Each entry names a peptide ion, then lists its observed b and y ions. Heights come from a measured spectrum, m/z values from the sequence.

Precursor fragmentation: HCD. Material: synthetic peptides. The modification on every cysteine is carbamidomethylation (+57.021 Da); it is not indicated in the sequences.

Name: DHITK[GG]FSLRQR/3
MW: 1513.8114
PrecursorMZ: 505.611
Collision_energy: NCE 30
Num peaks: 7
175.119 3 y1
253.093 49 b2
366.177 8 b3
403.735 3 y6++
524.804 6 y7++
575.328 73 y8++
631.870 100 y9++

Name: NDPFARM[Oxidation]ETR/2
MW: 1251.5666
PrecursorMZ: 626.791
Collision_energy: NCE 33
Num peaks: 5
175.119 6 y1
230.077 3 b2
276.167 31 y2
512.256 100 y8++
977.415 4 b8

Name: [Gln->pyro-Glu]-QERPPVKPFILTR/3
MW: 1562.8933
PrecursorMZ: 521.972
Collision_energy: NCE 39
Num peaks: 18
175.119 20 y1
241.082 2 b2
247.622 1 b4++
276.167 9 y2
373.732 18 y6++
389.251 30 y3
397.183 79 b3
437.779 3 y7++
458.256 6 b8++
494.236 22 b4
502.335 62 y4
584.366 2 y10++
591.289 2 b5
649.403 70 y5
690.357 37 b6
746.456 100 y6
818.452 41 b7
874.551 5 y7

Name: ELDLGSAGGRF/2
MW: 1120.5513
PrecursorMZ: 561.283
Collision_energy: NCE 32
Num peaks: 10
166.086 6 y1
243.134 5 b2
358.161 14 b3
379.209 3 y3
436.230 18 y4
507.267 20 y5
594.299 24 y6
651.321 100 y7
764.405 25 y8
879.432 40 y9

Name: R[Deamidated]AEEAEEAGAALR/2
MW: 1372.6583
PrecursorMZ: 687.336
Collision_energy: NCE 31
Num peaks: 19
175.119 16 y1
229.130 21 b2
288.203 12 y2
358.172 13 b3
359.240 24 y3
430.277 13 y4
444.233 1 y9++
487.215 4 b4
487.299 77 y5
558.336 79 y6
573.275 3 y11++
600.281 1 b12++
608.794 2 y12++
687.378 82 y7
816.421 97 y8
887.458 100 y9
1016.501 51 y10
1145.543 41 y11
1216.580 14 y12

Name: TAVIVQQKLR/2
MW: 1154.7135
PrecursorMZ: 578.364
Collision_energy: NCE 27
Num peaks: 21
173.092 55 b2
175.119 14 y1
272.160 81 b3
288.203 11 y2
336.711 2 y5++
385.245 31 b4
386.245 19 y6++
416.298 8 y3
442.787 53 y7++
484.313 11 b5
492.322 100 y8++
527.840 19 y9++
544.357 20 y4
612.372 3 b6
672.415 61 y5
740.430 3 b7
771.484 90 y6
868.525 2 b8
884.568 64 y7
981.609 5 b9
983.636 22 y8

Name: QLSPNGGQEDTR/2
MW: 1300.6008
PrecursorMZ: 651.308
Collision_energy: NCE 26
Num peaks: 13
175.119 6 y1
242.150 50 b2
276.167 46 y2
329.182 29 b3
487.220 100 y9++
520.236 6 y4
530.736 50 y10++
648.295 4 y5
705.316 6 y6
762.338 19 y7
973.433 85 y9
1060.465 67 y10
1173.549 6 y11

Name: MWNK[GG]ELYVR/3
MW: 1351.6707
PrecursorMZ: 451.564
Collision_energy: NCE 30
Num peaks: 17
175.119 25 y1
219.129 3 y3++
274.187 25 y2
275.671 2 y4++
318.127 22 b2
337.658 2 b4++
432.170 5 b3
437.251 100 y3
461.261 9 y6++
518.283 5 y7++
550.335 72 y4
611.322 7 y8++
674.308 3 b4
679.377 43 y5
803.350 5 b5
921.515 9 y6
1035.558 4 y7

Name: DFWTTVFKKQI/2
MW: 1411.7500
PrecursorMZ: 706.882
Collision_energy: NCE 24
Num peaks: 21
132.102 4 y1
260.160 31 y2
263.103 25 b2
388.255 32 y3
432.271 3 y7++
449.182 39 b3
482.795 13 y8++
516.350 20 y4
550.230 22 b4
575.835 100 y9++
577.306 2 b9++
641.335 70 b10++
649.369 44 y10++
663.419 56 y5
750.346 10 b6
762.487 31 y6
863.535 41 y7
897.414 5 b7
964.583 57 y8
1150.662 9 y9
1153.604 30 b9

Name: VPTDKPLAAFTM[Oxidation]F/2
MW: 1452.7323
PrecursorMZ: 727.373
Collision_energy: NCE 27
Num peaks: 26
166.086 6 y1
197.128 18 b2
298.176 7 b3
313.122 100 y2
413.203 12 b4
414.169 68 y3
447.258 3 b9++
520.792 9 b10++
541.298 23 b5
561.238 24 y4
571.316 23 b11++
632.275 11 y5
638.351 1 b6
644.834 26 b12++
677.839 74 y12++
703.312 5 y6
751.435 12 b7
822.472 21 b8
893.509 32 b9
913.449 10 y8
1040.578 39 b10
1141.625 29 b11
1156.571 5 y10
1257.618 15 y11
1288.661 2 b12
1354.671 5 y12

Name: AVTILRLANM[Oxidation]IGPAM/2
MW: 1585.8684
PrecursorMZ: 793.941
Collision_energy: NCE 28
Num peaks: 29
150.058 3 y1
171.113 6 b2
221.095 9 y2
272.160 8 b3
318.148 100 y3
375.170 93 y4
385.245 5 b4
476.801 7 b9++
488.254 18 y5
498.329 2 b5
550.318 42 b10++
606.860 2 b11++
635.371 20 b12++
654.430 14 b6
683.897 7 b13++
719.416 3 b14++
749.332 11 y7
767.514 12 b7
820.369 2 y8
838.551 41 b8
933.453 2 y9
952.594 17 b9
1089.554 9 y10
1099.629 35 b10
1202.638 7 y11
1212.713 78 b11
1269.735 84 b12
1315.723 2 y12
1416.770 4 y13

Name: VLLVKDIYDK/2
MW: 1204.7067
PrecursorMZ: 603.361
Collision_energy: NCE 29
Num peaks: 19
147.113 20 y1
213.160 100 b2
262.140 21 y2
326.244 44 b3
391.208 6 y6++
425.203 13 y3
425.312 8 b4
440.742 9 y7++
497.284 88 y8++
538.287 20 y4
553.826 69 y9++
653.314 28 y5
668.434 12 b6
781.409 63 y6
880.477 69 y7
944.582 4 b8
993.562 90 y8
1059.609 8 b9
1106.646 8 y9

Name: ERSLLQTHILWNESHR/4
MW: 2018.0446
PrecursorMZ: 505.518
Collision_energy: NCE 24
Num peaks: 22
175.119 14 y1
200.109 21 y3++
264.630 7 y4++
312.178 36 y2
321.651 14 y5++
399.210 100 y3
431.555 7 y10+++
459.926 14 b11+++
471.233 14 y7++
483.262 43 b8++
486.267 14 b4
527.775 14 y8++
528.253 57 y4
539.804 43 b9++
540.955 7 b13+++
596.346 93 b10++
599.351 14 b5
642.295 29 y5
646.828 21 y10++
689.385 36 b11++
746.407 71 b12++
810.928 29 b13++

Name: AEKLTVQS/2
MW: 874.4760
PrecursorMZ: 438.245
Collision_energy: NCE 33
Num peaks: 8
106.050 100 y1
201.087 43 b2
234.108 33 y2
329.182 36 b3
442.266 31 b4
543.314 90 b5
642.382 66 b6
675.404 29 y6